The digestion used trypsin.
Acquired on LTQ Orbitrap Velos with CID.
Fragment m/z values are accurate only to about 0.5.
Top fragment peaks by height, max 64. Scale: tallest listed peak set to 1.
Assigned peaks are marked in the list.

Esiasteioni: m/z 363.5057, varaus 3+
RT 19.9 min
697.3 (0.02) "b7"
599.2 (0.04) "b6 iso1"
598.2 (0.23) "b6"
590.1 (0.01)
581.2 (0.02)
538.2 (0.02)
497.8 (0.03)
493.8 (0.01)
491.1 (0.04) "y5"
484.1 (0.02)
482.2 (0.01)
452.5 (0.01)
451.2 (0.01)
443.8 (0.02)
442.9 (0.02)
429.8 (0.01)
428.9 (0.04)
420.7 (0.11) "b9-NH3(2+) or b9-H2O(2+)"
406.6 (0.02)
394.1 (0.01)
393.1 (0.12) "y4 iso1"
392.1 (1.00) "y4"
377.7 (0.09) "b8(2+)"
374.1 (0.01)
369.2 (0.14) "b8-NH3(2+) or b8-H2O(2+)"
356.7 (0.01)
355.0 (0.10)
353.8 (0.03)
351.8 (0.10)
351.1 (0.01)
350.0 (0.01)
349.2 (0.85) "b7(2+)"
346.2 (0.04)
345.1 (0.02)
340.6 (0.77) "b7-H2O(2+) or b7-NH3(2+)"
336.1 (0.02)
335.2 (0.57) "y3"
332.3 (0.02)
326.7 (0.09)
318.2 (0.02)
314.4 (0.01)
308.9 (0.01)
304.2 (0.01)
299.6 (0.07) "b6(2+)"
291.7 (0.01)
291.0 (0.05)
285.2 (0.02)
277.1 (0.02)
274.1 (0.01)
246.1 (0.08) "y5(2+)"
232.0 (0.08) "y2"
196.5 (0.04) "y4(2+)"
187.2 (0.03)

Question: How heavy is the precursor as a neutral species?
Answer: Mass (neutral) 1087.495 Da, computed as (m/z − 1.00728) × 3.

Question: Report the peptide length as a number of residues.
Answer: The peptide is 11 residues long.

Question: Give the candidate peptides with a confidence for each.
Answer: FHAGANVGCGR [0.98]

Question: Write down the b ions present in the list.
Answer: b6, b7 and b8.

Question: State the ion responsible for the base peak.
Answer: The signal at m/z 392.1 corresponds to y4, namely the last 4 residues (GCGR), charge 1+.